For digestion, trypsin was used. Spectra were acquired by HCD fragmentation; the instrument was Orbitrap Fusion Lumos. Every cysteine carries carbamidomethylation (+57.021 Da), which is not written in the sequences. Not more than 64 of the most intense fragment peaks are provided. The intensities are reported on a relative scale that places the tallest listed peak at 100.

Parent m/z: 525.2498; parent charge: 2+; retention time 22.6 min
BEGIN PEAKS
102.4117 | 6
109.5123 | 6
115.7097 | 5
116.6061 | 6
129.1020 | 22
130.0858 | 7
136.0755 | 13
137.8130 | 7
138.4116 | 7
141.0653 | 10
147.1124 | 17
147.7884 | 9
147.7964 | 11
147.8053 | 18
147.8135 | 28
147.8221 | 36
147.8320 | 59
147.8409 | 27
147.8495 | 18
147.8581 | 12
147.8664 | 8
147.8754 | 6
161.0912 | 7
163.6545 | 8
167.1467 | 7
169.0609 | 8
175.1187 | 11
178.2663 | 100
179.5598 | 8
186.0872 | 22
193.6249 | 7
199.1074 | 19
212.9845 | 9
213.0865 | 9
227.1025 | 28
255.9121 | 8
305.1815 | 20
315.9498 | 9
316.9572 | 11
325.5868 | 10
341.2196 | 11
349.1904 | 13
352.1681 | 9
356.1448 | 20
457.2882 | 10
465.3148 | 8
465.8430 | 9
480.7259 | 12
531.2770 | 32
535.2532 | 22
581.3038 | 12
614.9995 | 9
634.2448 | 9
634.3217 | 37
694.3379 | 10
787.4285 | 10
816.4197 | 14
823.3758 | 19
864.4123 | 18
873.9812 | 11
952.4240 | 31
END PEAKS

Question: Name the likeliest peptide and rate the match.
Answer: ANTEVGEMAK [99%]

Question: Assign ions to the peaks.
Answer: y1-H2O (129.10) | y1-NH3 (130.09) | y1 (147.11) | b2-NH3 (169.06) | b2 (186.09) | y3 (349.19) | y9-H2O^2 (480.73) | y5 (535.25) | y6 (634.32) | y8 (864.41)